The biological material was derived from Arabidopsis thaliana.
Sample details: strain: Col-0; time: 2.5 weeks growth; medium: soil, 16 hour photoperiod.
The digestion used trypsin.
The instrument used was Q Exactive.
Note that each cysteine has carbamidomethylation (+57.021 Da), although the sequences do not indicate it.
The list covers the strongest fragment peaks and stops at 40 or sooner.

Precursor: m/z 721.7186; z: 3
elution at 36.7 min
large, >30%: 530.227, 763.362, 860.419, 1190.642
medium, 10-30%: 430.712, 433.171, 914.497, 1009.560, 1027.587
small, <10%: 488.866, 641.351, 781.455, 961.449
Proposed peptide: KDGVQLTATLYLPPGYDPSK (fairly confident, 90%)
Calculated mass: 2162.1259 Da
Precursor mass error: +3.7 ppm
Share of listed intensity explained: 91%
Bond coverage: 5 of 19
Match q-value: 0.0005
Neutral mass: 2162.134 Da
Residues the ladder does not order: K1-T9, P14-K20
What each peak is:
ion	m/z
y8²⁺	430.712
internal PGYD	433.171
internal PPGYD	530.227
y7	763.362
y8	860.419
b9	914.497
b10-H2O	1009.560
b10	1027.587
b11	1190.642